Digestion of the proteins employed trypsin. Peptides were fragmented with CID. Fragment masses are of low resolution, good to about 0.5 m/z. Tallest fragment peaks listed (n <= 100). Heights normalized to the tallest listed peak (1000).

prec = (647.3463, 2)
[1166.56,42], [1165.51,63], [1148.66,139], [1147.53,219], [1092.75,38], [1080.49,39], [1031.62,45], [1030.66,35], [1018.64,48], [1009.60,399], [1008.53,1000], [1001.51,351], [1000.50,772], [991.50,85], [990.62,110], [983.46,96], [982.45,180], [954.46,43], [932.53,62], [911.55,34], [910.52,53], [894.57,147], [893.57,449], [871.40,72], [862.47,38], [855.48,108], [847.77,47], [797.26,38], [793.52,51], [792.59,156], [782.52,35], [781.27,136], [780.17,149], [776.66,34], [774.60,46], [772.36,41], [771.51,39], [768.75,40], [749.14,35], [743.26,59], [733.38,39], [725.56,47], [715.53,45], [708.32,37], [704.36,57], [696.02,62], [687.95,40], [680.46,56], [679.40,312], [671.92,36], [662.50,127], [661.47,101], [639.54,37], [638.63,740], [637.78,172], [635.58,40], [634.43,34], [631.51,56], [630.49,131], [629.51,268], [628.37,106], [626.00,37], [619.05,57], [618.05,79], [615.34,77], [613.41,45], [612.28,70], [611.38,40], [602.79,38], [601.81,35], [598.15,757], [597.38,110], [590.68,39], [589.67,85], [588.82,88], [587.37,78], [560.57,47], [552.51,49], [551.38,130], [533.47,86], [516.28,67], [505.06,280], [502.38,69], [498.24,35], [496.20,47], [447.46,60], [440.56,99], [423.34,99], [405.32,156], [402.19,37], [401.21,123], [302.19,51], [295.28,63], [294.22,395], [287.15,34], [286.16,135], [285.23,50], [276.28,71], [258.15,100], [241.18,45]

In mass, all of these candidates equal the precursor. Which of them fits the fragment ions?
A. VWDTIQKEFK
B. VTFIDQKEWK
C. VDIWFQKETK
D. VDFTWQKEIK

A, namely VWDTIQKEFK. Compare the matched b and y ions: 18 for A, 4 for B, 5 for C and 3 for D.

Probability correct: 99%
Peak labels:
258.15,a2
276.28,y2-H2O
286.16,b2
294.22,y2
401.21,b3
402.19,b3 isotope
405.32,y3-H2O
423.34,y3
502.38,b4
505.06,y8^2
551.38,y4
552.51,y4 isotope
587.37,a5
588.82,y9-H2O^2
597.38,b5-H2O
598.15,y9^2
615.34,b5
638.63,p-H2O^2
661.47,y5-H2O
679.40,y5
680.46,y5 isotope
792.59,y6
793.52,y6 isotope
871.40,b7
893.57,y7
894.57,y7 isotope
982.45,b8-H2O
990.62,y8-H2O
1000.50,b8
1001.51,b8 isotope
1008.53,y8
1009.60,y8 isotope
1147.53,b9
1148.66,b9 isotope